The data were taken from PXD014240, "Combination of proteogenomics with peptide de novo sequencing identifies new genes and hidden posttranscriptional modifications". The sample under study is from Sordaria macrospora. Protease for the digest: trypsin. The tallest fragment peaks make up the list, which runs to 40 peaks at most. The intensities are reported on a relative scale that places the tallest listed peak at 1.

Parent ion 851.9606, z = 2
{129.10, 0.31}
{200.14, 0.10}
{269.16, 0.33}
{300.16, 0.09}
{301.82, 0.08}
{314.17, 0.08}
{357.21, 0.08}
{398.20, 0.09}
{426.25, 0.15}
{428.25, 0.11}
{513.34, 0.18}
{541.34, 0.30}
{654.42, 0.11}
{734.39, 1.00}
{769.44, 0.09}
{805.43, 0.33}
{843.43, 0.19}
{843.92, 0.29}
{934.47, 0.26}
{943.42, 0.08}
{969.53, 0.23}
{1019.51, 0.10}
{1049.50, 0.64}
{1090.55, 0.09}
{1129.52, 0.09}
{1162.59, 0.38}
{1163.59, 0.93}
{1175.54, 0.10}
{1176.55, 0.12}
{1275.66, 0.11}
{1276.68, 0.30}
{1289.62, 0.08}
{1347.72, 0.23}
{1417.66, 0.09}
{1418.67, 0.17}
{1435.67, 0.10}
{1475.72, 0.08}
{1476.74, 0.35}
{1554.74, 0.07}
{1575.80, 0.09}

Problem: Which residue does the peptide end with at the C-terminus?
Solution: Arginine (R)

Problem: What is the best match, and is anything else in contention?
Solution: KVEAIIDEAPPNPGPR
ID confidence: very high

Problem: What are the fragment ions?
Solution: 734.39 is y7 | 1049.50 is y10 | 1162.59 is y11 | 805.43 is y8 | 541.34 is b5 | 934.47 is y9 | 969.53 is b9 | 843.43 is precursor-NH3++ | 513.34 is a5 | 426.25 is y4 | 654.42 is b6 | 428.25 is b4 | 1275.66 is y12 | 300.16 is VEA internal | 769.44 is b7 | 314.17 is EAI internal | 357.21 is b3